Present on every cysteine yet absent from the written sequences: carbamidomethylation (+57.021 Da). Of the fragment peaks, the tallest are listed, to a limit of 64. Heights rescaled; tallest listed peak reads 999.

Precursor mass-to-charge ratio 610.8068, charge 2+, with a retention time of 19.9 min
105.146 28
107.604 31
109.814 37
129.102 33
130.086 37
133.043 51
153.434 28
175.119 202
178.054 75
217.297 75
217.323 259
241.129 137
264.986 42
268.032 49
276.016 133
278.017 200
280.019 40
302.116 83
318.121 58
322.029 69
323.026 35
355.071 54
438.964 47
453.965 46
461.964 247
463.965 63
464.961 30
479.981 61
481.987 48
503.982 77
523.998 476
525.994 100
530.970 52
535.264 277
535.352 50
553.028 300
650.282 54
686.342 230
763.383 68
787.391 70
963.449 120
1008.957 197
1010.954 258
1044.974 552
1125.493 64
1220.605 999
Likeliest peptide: TRAELDTVCR, 99%
Mods: only the fixed ones | Formula: C48H85N17O18S | Calculated mass: 1219.5979 Da | Error: +0.9 ppm | Share of listed intensity explained: 36% | Bond coverage: 6 of 9 | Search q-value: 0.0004 | Order not fixed by the main ion series: T1-R2, A3-E4, V8-C9
Matched peaks: 133.043 is C(cam) immonium; 175.119 is y1; 241.129 is b2-NH3; 318.121 is y2-NH3; 535.264 is y4; 650.282 is y5; 686.342 is b6; 763.383 is y6; 787.391 is b7; 963.449 is y8; 1220.605 is precursor

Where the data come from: Taxon: Mus musculus. Conditions of this sample: extract: total cell lysate, 1D gel bands. Peptides were produced with trypsin as the protease. The mass spectrometer was Q Exactive.